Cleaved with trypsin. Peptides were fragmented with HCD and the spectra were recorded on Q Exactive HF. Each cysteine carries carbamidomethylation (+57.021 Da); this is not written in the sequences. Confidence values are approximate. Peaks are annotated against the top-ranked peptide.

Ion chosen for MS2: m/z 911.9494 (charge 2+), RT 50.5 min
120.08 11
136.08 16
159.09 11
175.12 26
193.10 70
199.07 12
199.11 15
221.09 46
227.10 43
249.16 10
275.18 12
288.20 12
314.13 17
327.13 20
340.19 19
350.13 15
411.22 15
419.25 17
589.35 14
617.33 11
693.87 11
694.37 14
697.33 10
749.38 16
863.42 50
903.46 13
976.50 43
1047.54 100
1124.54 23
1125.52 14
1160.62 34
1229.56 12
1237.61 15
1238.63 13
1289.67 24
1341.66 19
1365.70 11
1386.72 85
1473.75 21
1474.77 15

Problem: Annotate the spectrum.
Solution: 175.12 y1; 288.20 y2; 419.25 y3; 589.35 y5; 749.38 y6; 863.42 y7; 976.50 y8; 1047.54 y9; 1160.62 y10; 1289.67 y11; 1386.72 y12; 693.87 y12^2; 1473.75 y13; 221.09 b2; 350.13 b3; 193.10 a2; 199.11 internal PE-CO; 227.10 internal PE; 314.13 internal ESP; 340.19 internal PEI; 411.22 internal PEIA; 136.08 imm(Y); 694.37 y12^2 13C

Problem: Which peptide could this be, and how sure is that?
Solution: GYESPEIALNCGIMLR
P(correct): 0.99

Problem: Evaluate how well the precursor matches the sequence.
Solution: Since the calculated m/z is 911.9449, the error works out to +4.9 ppm.